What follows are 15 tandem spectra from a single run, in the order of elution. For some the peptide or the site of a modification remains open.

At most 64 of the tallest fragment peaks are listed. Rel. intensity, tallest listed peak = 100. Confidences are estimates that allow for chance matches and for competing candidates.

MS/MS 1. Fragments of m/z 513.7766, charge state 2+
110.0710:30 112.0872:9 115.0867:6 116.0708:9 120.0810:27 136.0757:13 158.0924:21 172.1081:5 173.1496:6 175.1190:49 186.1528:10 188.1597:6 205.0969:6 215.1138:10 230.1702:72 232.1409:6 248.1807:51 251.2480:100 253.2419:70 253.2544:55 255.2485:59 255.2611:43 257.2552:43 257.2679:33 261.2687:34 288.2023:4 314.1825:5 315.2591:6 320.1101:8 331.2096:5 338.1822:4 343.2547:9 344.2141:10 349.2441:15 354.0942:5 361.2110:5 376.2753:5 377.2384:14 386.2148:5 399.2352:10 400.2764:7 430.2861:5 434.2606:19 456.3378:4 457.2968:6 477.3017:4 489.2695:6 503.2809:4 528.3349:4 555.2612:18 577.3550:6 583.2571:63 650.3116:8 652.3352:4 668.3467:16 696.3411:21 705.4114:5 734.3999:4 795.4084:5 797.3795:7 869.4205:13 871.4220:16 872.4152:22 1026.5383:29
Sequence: [+229.1629]-FGC[+45.9877]IVGR
Certainty: 0.85
Close rivals: none
Protein: Aldose 1-epimerase (KIW84_010805, A0A9D4YN18)
Protein's organism: Pisum sativum
Fragment matches: 230.17 cleaved tag; 583.26 b3; 175.12 y1; 1026.54 parent; 120.08 F immonium; 696.34 b4; 158.09 y1-NH3; 434.26 b2; 555.26 a3; 668.35 a4; 349.24 a1; 377.24 b1; 215.11 y2-NH3; 112.09 R-NH3 immonium; 650.31 y6; 320.11 GC[+45.9877]I internal; 232.14 y2; 795.41 b5; 314.18 y3-NH3; 331.21 y3

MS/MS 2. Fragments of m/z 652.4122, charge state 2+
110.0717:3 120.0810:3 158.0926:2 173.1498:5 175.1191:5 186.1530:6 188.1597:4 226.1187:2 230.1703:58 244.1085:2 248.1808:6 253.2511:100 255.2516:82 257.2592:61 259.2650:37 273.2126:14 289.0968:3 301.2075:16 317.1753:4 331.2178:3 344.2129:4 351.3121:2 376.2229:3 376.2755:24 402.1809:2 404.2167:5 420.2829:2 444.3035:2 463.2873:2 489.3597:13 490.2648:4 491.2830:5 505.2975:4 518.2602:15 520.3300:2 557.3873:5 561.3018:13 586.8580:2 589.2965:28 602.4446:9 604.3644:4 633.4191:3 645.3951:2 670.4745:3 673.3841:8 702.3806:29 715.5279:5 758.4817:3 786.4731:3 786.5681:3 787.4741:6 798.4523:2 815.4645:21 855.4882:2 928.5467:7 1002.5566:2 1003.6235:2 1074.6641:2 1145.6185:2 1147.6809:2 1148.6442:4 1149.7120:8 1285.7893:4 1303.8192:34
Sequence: [+229.1629]-ACNALLLK[+229.1629]
Certainty: 0.90
Close rivals: none
Fragment matches: 230.17 cleaved tag; 1303.82 parent; 702.38 b5; 589.30 b4; 376.28 y1; 815.46 b6; 301.21 b1; 518.26 b3; 273.21 a1; 489.36 y2; 561.30 a4; 602.44 y3; 928.55 b7; 787.47 a6; 404.22 b2; 715.53 y4; 490.26 a3; 786.57 y5; 289.10 CNA internal; 376.22 a2; 1003.62 y7; 402.18 CNAL internal

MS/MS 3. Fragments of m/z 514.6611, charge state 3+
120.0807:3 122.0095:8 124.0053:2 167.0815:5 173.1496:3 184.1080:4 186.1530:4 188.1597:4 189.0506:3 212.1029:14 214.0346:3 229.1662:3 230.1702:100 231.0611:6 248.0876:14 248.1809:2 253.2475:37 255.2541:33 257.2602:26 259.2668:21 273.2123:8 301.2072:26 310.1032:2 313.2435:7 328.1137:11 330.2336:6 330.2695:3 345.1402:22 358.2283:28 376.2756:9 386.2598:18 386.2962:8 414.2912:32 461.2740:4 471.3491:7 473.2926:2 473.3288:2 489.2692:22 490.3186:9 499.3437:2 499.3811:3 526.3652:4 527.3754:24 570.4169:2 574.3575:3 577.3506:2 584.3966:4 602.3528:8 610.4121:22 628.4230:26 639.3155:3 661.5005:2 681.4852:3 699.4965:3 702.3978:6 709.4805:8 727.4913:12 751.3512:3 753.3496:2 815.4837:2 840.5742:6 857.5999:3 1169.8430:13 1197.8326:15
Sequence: [+229.1629]-AILTVLK[+229.1629]PND
Certainty: 0.99
Close rivals: none
Monoisotopic mass: 1540.9594 Da
Share of listed intensity explained: 53%
Fragment matches: 230.17 cleaved tag; 414.29 b2; 628.42 b4; 301.21 b1; 527.38 b3; 610.41 b4-H2O; 345.14 y3; 1197.83 b7; 248.09 y2; 1169.84 a7; 727.49 b5; 328.11 y3-NH3; 386.30 a2; 273.21 a1; 709.48 b5-H2O; 231.06 y2-NH3; 840.57 b6; 702.40 y4; 699.50 a5; 499.38 a3; 570.42 VLK[+229.1629] internal; 815.48 y5

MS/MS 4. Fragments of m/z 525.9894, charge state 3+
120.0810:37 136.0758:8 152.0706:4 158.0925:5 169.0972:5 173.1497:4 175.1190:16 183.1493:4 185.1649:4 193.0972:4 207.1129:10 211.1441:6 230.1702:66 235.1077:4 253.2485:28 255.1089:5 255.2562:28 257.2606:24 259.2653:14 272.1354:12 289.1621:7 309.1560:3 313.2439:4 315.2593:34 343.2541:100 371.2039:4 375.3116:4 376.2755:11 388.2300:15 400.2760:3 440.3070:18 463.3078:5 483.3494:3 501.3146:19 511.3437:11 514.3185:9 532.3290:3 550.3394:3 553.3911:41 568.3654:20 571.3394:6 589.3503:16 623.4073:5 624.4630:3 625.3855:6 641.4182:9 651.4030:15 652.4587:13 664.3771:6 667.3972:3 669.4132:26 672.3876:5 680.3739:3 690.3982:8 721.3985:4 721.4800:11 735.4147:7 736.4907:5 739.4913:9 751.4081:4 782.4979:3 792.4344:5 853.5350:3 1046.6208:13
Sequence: [+229.1629]-IPLVSFTGS[-18.0106]SK[+229.1629]
Certainty: 0.85
Close rivals: none
Monoisotopic mass: 1574.9438 Da
Share of listed intensity explained: 53%
Fragment matches: 343.25 b1; 230.17 cleaved tag; 553.39 b3; 120.08 F immonium; 315.26 a1; 440.31 b2; 589.35 y4; 652.46 b4; 721.48 b5-H2O; 376.28 y1; 207.11 SF-CO internal; 739.49 b5; 514.32 y3-H2O; 690.40 y5; 211.14 PL internal; 571.34 y4-H2O; 463.31 y2; 672.39 y5-H2O; 235.11 SF internal; 183.15 PL-CO internal; 624.46 a4; 532.33 y3

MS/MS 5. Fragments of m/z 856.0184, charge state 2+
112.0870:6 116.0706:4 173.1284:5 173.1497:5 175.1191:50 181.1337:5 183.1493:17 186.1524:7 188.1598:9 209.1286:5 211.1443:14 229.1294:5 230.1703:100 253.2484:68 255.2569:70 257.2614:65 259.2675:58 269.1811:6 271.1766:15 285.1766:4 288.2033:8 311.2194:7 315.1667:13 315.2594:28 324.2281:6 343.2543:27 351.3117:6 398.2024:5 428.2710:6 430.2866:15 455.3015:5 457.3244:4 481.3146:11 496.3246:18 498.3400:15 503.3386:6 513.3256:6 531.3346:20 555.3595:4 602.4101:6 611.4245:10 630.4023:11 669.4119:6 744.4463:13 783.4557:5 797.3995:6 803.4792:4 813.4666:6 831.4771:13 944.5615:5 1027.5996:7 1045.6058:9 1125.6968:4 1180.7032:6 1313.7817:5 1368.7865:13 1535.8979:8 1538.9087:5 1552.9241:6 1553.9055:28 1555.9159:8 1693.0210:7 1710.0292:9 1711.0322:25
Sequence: AGRISTVNSLTLPILR
Certainty: 0.90
Close rivals: none
Monoisotopic mass: 1710.0152 Da
Share of listed intensity explained: 16%
Fragment matches: 175.12 y1; 1711.03 parent; 271.18 y2-NH3; 498.34 y4; 481.31 y4-NH3; 611.42 y5; 288.20 y2; 112.09 R-NH3 immonium; 1313.78 y12; 1125.70 y10

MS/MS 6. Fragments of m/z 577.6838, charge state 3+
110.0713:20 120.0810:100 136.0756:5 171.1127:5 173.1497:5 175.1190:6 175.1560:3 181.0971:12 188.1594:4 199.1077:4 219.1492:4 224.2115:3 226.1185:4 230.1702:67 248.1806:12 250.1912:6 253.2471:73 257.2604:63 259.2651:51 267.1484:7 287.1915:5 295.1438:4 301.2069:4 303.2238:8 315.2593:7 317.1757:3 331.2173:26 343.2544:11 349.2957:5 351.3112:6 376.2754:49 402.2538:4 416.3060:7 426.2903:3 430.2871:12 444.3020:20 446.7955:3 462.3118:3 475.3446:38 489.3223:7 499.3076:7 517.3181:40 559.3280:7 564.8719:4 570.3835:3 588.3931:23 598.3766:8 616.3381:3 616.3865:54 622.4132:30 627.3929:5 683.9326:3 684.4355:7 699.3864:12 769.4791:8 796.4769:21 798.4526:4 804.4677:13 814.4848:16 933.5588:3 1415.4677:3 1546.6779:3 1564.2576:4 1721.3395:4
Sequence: [+229.1629]-ISSVPTFFFVK[+229.1629] picked at isotope +1
Certainty: 0.99
Close rivals: none
Monoisotopic mass: 1729.0220 Da
Share of listed intensity explained: 55%
Protein: TPR repeat-containing thioredoxin TDX (KIW84_070026, A0A9D4VF46)
Protein's organism: Pisum sativum
Fragment matches: 120.08 F immonium; 230.17 cleaved tag; 616.39 b4; 376.28 y1; 517.32 b3; 475.34 y2; 622.41 y3; 588.39 a4; 796.48 b6-H2O; 814.48 b6; 430.29 b2; 181.10 PT-H2O internal; 343.25 b1; 598.38 b4-H2O; 769.48 y4; 499.31 b3-H2O; 267.15 FF-CO internal; 489.32 a3; 315.26 a1; 171.11 PT-CO internal; 199.11 PT internal; 295.14 FF internal

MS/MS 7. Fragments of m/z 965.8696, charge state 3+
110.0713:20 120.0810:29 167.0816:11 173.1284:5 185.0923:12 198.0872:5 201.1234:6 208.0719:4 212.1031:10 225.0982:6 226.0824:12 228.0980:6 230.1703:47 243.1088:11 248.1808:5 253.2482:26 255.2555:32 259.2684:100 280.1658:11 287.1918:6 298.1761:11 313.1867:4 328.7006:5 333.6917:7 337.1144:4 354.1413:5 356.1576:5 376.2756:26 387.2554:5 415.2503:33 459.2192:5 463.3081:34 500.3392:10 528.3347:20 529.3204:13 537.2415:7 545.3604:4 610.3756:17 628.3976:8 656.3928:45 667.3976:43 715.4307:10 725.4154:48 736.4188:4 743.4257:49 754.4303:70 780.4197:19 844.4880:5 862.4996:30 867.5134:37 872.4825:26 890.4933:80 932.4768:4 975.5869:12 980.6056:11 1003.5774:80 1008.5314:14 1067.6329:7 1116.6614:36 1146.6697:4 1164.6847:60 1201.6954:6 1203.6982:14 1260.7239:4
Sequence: [+229.1629]-GQLQSFLLSGTQNQPSLLSGFSK[+229.1629]
Certainty: 0.99
Close rivals: none
Monoisotopic mass: 2894.5908 Da
Share of listed intensity explained: 74%
Fragment matches: 890.49 b6; 1003.58 b7; 754.43 y5; 1164.68 y9; 743.43 b5; 725.42 b5-H2O; 230.17 cleaved tag; 656.39 b4; 667.40 y4; 867.51 y6; 1116.66 b8; 463.31 y2; 415.25 b2; 862.50 a6; 120.08 F immonium; 872.48 b6-H2O; 376.28 y1; 528.33 b3; 610.38 y3; 1203.70 b9; 185.09 PS internal; 975.59 a7; 243.11 QN internal; 167.08 PS-H2O internal; 280.17 PSL-H2O internal; 298.18 PSL internal; 980.61 y7; 715.43 a5; 500.34 a3; 628.40 a4; 1067.63 y8; 201.12 LS internal; 287.19 b1; 173.13 LS-CO internal; 387.26 a2; 736.42 y5-H2O; 1260.72 b10; 1146.67 y9-H2O

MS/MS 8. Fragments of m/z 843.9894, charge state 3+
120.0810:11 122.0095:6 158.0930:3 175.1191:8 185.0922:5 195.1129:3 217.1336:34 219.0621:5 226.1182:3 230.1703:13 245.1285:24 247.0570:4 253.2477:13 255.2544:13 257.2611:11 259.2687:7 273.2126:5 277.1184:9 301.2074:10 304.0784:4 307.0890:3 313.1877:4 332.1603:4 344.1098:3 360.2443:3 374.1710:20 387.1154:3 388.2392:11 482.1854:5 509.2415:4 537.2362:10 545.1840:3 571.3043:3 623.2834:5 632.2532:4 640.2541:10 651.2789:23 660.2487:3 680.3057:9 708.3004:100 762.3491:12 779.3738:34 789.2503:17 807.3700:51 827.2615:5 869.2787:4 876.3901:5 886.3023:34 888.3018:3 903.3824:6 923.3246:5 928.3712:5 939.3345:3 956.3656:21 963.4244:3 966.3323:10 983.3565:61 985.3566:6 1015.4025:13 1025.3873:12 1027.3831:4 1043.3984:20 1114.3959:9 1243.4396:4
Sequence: [+229.1629]-ASC[+45.9877]NGVC[+45.9877]SPFEMPPC[+45.9877]GTSAC[+45.9877]R
Certainty: 0.90
Close rivals: none
Fragment matches: 708.30 b5; 983.36 y9; 807.37 b6; 886.30 y8; 217.13 PF-CO internal; 779.37 a6; 245.13 PF internal; 651.28 b4; 956.37 b7; 374.17 PFE internal; 1043.40 b8; 789.25 y7; 1015.40 a8; 230.17 cleaved tag; 1025.39 b8-H2O; 120.08 F immonium; 388.24 b2; 966.33 y9-NH3; 640.25 y6; 537.24 b3; 301.21 b1; 680.31 a5; 1114.40 y10; 277.12 FE internal; 175.12 y1; 623.28 a4; 219.06 PC[+45.9877]-CO internal; 482.19 y4; 273.21 a1; 928.37 a7; 185.09 SP internal; 1243.44 y11; 869.28 y8-NH3; 247.06 PC[+45.9877] internal; 332.16 SPF internal; 509.24 a3; 304.08 PC[+45.9877]G internal; 939.33 b7-NH3; 158.09 y1-NH3; 307.09 y2-NH3; 195.11 PP internal; 344.11 PPC[+45.9877] internal; 360.24 a2

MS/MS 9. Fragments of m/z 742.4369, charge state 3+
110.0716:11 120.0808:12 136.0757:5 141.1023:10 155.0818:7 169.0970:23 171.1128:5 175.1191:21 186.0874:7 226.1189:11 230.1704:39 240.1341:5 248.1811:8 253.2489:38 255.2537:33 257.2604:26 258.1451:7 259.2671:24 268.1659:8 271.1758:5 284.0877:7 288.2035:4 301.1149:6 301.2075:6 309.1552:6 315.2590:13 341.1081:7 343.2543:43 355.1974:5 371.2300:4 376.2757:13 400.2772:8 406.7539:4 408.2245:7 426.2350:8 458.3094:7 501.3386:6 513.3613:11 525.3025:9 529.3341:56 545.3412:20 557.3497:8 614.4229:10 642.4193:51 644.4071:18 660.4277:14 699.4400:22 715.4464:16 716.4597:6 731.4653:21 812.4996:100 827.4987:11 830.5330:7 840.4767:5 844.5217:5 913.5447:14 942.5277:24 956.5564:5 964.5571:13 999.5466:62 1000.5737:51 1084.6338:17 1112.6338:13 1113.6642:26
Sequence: [+229.1629]-IWIGQN[+0.9840]GLLSTPAVSAVIR
Certainty: 0.99
Close rivals: none
Monoisotopic mass: 2224.2782 Da
Share of listed intensity explained: 70%
Fragment matches: 812.50 y8; 999.55 b7; 529.33 b2; 1000.57 y10; 642.42 b3; 343.25 b1; 230.17 cleaved tag; 1113.66 y11; 942.53 b6; 169.10 PA internal; 699.44 b4; 175.12 y1; 545.34 y5; 644.41 y6; 1084.63 a8; 715.45 y7; 913.54 y9; 1112.63 b8; 315.26 a1; 827.50 b5; 141.10 PA-CO internal; 614.42 a3; 525.30 PAVSAV internal; 268.17 PAV internal; 426.24 PAVSA internal; 186.09 GQ internal; 258.15 AVS internal; 458.31 y4; 501.34 a2; 301.11 GQN[+0.9840] internal; 271.18 y2-NH3; 355.20 PAVS internal; 171.11 IG internal; 240.13 AVS-H2O internal; 840.48 y17-NH3++; 288.20 y2; 371.23 GLLS internal; 406.75 y8++

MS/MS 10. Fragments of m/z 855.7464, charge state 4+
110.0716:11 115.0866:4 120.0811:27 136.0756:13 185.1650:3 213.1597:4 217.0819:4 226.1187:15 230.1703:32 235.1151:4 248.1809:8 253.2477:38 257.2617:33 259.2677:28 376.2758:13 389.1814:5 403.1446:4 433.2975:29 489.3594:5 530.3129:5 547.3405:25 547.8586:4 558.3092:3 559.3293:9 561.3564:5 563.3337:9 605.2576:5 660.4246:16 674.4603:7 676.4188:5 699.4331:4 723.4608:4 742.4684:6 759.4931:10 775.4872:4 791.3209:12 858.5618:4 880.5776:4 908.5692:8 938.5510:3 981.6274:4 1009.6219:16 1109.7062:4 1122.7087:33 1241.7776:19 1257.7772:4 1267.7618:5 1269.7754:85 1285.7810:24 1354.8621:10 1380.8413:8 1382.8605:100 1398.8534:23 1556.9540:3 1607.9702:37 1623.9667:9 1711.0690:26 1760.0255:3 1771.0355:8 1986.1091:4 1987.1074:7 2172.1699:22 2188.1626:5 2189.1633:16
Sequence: no confident match

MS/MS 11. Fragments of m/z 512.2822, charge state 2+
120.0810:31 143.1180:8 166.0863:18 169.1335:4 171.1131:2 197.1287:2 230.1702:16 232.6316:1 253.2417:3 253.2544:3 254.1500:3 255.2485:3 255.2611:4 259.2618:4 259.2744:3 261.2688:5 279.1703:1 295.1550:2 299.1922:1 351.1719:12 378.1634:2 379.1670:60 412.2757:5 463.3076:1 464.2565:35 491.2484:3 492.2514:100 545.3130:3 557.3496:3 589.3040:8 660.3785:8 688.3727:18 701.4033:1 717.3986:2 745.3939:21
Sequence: [+229.1629]-C[+45.9877]IPVGLF
Certainty: 0.85
Close rivals: none
Fragment matches: 492.25 b2; 379.17 b1; 464.26 a2; 120.08 F immonium; 745.39 b5; 166.09 y1; 688.37 b4; 230.17 cleaved tag; 351.17 a1; 660.38 a4; 143.12 GL-CO internal; 589.30 b3; 169.13 PV-CO internal; 254.15 PVG internal; 717.40 a5; 171.11 GL internal; 197.13 PV internal; 279.17 y2

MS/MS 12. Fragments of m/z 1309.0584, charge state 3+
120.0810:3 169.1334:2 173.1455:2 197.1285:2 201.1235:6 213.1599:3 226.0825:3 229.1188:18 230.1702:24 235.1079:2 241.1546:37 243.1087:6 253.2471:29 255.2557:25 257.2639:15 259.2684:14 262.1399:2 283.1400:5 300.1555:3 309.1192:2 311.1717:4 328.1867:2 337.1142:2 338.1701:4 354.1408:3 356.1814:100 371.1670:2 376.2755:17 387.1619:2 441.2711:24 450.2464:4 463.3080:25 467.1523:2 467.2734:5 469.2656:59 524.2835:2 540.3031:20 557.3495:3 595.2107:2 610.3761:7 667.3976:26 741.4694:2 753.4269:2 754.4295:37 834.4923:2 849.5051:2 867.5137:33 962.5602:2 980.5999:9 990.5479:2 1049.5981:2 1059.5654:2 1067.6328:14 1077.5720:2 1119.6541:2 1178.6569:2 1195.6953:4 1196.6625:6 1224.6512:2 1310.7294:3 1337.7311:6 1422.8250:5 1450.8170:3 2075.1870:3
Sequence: [+229.1629]-DLAIPVNRPGQIQSFLLPGNQNQQSILSGFSK[+229.1629]
Certainty: 0.90
Close rivals: none
Monoisotopic mass: 3924.1627 Da
Share of listed intensity explained: 34%
Protein: Cupin type-1 domain-containing protein (KIW84_050649, A0A9D4WKG1)
Protein's organism: Pisum sativum
Fragment matches: 754.43 y5; 867.51 y6; 667.40 y4; 463.31 y2; 230.17 cleaved tag; 376.28 y1; 1067.63 y8; 980.60 y7; 610.38 y3; 283.14 PGQ internal; 467.27 PVNR internal; 311.17 PVN internal; 1195.70 y9; 2075.19 b17-NH3; 120.08 F immonium; 1178.66 y9-NH3; 371.17 QNQ internal; 849.51 y6-H2O; 524.28 PGQIQ internal

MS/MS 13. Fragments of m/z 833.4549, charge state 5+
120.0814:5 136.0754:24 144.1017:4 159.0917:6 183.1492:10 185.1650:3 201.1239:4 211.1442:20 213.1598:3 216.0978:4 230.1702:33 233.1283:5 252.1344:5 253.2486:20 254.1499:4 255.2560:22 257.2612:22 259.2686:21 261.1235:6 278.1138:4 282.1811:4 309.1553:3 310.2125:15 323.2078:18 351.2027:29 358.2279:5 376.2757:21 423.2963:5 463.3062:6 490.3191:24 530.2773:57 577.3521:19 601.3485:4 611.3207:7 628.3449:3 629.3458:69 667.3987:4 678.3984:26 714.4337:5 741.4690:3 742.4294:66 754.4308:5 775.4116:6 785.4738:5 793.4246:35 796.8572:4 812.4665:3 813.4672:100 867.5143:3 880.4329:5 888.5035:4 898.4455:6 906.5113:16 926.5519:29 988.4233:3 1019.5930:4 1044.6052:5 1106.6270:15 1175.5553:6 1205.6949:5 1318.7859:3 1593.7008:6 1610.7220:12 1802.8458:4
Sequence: [+229.1629]-QGDVIAIPPGVPYWTYNYGNTPLVIVSLLDTSNK[+229.1629]
Certainty: 0.40
Close rivals: none
Fragment matches: 813.47 b6; 629.35 b4; 742.43 b5; 530.28 b3; 793.42 y5; 230.17 cleaved tag; 926.55 b7; 351.20 PPGV internal; 678.40 y4; 490.32 y2; 136.08 Y immonium; 376.28 y1; 211.14 IP internal; 577.35 y3; 906.51 y6; 1106.63 y8; 310.21 PLV internal; 183.15 IP-CO internal; 611.32 PPGVPY internal; 261.12 PY internal; 775.41 y5-H2O; 159.09 W immonium; 1205.69 y9; 252.13 PPG internal; 423.30 PLVI internal; 714.43 a5; 785.47 a6; 233.13 PY-CO internal; 358.23 b1; 601.35 a4; 1019.59 y7; 216.10 NT internal; 888.50 y6-H2O; 282.18 AIP internal; 201.12 SL internal; 254.15 PGV internal; 278.11 YN internal; 185.17 VI-CO internal; 213.16 VI internal; 1318.79 y10

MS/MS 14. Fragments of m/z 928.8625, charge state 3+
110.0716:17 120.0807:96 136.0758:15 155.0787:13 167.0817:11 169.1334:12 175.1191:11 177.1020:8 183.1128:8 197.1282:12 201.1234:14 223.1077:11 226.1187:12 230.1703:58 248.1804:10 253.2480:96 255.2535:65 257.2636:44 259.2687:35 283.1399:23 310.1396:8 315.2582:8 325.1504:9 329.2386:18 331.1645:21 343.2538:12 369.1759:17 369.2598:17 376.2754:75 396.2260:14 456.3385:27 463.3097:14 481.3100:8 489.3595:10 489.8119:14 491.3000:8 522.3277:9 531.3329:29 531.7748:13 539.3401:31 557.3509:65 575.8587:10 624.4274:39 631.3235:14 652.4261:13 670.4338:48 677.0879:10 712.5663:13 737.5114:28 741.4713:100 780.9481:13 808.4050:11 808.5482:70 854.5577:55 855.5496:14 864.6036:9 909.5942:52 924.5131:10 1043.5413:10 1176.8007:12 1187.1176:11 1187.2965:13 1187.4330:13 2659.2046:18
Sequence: [+229.1629]-IIPAIATSTAMATGLVC[+45.9877]LELYK[+229.1629] picked at isotope +1
Certainty: 0.90
Close rivals: none
Fragment matches: 376.28 y1; 808.55 b6; 230.17 cleaved tag; 909.59 b7; 624.43 b4; 539.34 y2; 737.51 b5; 456.34 b2; 136.08 Y immonium; 652.43 y3; 343.25 b1; 1043.54 y6; 315.26 a1

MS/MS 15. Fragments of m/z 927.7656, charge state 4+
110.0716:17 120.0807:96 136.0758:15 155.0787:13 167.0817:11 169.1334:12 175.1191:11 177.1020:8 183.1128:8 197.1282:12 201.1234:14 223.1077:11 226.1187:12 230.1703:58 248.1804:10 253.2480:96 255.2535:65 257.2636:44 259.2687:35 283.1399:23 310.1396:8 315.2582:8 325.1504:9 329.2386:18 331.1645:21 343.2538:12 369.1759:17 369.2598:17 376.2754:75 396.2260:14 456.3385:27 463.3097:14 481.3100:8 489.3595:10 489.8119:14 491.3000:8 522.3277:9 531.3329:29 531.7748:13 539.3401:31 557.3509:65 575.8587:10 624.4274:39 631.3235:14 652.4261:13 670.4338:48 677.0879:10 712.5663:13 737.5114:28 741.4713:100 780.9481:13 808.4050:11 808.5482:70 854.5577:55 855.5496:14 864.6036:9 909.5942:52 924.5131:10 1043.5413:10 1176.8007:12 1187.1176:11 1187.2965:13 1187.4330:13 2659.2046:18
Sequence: [+229.1629]-IIPAIATSTAM[+15.9949]ATGLVC[+45.9877]LELYK[+229.1629]ALDGGHK[+229.1629] picked at isotope +1
Certainty: 0.70
Close rivals: [+229.1629]-IIPAIATSTAMATGLVC[+45.9877]LELYK[+229.1629]ALDGGH[+15.9949]K[+229.1629] picked at isotope +1 0.20
The fragments leave the site open.
Protein: E1 ubiquitin-activating enzyme (KIW84_021777, A0A9D4YDA1)
Protein's organism: Pisum sativum
Fragment matches, taking the likeliest candidate: 376.28 y1; 808.55 b6; 230.17 cleaved tag; 909.59 b7; 624.43 b4; 737.51 b5; 456.34 b2; 110.07 H immonium; 136.08 Y immonium; 343.25 b1; 315.26 a1

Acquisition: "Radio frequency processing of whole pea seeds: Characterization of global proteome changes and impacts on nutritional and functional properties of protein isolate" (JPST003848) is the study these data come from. This sample is of Lathyrus oleraceus subsp. oleraceus origin. Experimental condition: material: seed protein isolate. Digestion was done with trypsin. Instrument = Q Exactive.